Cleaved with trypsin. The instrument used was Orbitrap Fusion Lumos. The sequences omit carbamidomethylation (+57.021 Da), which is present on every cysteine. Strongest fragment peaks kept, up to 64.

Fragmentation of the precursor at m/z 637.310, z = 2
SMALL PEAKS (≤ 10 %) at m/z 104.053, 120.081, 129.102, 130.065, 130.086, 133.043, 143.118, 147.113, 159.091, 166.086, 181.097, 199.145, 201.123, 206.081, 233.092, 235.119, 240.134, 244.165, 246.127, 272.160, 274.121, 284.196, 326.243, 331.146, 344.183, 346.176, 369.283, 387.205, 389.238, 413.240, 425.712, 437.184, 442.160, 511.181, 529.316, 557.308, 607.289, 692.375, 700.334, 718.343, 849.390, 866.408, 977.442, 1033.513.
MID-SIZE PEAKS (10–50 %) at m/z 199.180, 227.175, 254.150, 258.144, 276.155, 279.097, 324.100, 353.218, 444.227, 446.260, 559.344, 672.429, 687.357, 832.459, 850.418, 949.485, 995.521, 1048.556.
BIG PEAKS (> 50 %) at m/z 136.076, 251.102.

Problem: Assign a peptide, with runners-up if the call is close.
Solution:
* DYYCILGIEK	99%

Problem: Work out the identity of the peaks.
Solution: 147.113 -> y1 +K | 276.155 -> y2 +E | 389.238 -> y3 +I | 446.260 -> y4 +G | 559.344 -> y5 +L | 672.429 -> y6 +I | 832.459 -> y7 +C | 995.521 -> y8 +Y | 279.097 -> b2 +DY | 442.160 -> b3 +Y | 129.102 -> y1-H2O | 130.086 -> y1-NH3 | 258.144 -> y2-H2O | 251.102 -> a2 | 199.180 -> internal IL-CO | 227.175 -> internal IL | 246.127 -> internal CI-CO | 274.121 -> internal CI | 284.196 -> internal ILG | 324.100 -> internal YC | 387.205 -> internal CIL | 413.240 -> internal LGIE | 437.184 -> internal YCI | 444.227 -> internal CILG | 133.043 -> immonium C(cam) | 136.076 -> immonium Y

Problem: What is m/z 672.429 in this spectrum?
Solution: Assignment for m/z 672.429: y6, i.e. the last 6 residues (ILGIEK), charge 1+.

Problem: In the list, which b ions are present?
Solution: b2 and b3.